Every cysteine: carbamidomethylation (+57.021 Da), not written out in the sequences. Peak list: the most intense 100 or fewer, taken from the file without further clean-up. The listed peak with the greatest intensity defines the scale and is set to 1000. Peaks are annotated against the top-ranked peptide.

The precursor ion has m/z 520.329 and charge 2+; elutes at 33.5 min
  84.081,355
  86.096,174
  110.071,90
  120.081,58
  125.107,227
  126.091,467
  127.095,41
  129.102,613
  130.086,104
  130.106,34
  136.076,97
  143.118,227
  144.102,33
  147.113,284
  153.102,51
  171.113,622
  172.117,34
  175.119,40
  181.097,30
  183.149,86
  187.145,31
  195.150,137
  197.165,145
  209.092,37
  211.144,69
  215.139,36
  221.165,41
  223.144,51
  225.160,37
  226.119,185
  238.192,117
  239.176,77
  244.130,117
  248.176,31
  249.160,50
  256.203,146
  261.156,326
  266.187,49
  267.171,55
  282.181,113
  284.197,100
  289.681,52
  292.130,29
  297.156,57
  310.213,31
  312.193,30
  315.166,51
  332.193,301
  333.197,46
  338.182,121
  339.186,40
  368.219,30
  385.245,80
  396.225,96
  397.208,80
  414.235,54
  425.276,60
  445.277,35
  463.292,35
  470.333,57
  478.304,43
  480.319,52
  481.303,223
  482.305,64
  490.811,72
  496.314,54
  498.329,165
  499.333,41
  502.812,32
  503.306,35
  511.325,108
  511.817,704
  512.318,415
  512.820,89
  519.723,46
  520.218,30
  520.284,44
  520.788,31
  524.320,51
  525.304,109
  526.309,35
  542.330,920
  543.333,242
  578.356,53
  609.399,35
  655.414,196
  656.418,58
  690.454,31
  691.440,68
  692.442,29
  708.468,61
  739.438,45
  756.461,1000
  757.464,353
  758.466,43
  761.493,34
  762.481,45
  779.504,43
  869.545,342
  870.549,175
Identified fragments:
147.113,y(1) +K
261.156,y(2) +N
332.193,y(3) +A
445.277,y(4) +I
223.144,y(4)^2+
542.330,y(5) +P
655.414,y(6) +L
756.461,y(7) +T
869.545,y(8) +I
171.113,b(1) +[Acetyl]-K
284.197,b(2) +I
385.245,b(3) +T
498.329,b(4) +L
708.468,b(6) +PI
779.504,b(7) +A
129.102,y(1)-H2O
130.086,y(1)-NH3
244.130,y(2)-NH3
315.166,y(3)-NH3
525.304,y(5)-NH3
739.438,y(7)-NH3
266.187,b(2)-H2O
267.171,b(2)-NH3
368.219,b(3)-NH3
480.319,b(4)-H2O
481.303,b(4)-NH3
578.356,b(5)-NH3
289.681,b(5)-NH3^2+
690.454,b(6)-H2O
691.440,b(6)-NH3
761.493,b(7)-H2O
762.481,b(7)-NH3
143.118,a(1)
256.203,a(2)
470.333,a(4)
511.325,precursor-H2O^2+
511.817,precursor-NH3^2+
183.149,internal LP-CO
187.145,internal IT-CO
211.144,internal LP
215.139,internal IT
282.181,internal PIA
312.193,internal TLP
396.225,internal PIAN
425.276,internal ITLP
84.081,imm K-NH3
86.096,imm L/I
130.106,y(1)-H2O iso1
172.117,b(1) iso1
333.197,y(3) iso1
482.305,b(4)-NH3 iso1
499.333,b(4) iso1
512.318,precursor-NH3^2+ iso1
512.820,precursor-NH3^2+ iso2
526.309,y(5)-NH3 iso1
543.333,y(5) iso1
656.418,y(6) iso1
692.442,b(6)-NH3 iso1
757.464,y(7) iso1
758.466,y(7) iso2
870.549,y(8) iso1
Top hit: [Acetyl]-KITLPIANK - fairly high
PTMs: acetylation on the N-terminus
Elemental formula: C48H86N12O13
Calculated mass: 1038.6437 Da
Matched intensity: 78%
Backbone bonds with an ion: 8 of 8
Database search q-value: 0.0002
Residues whose order the peaks leave open: none

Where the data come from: Derived from Prevotella intermedia ATCC 25611 = DSM 20706. Recorded for this sample: strain: ATCC 25611. The digest was prepared with trypsin. Acquired on Orbitrap Fusion Lumos.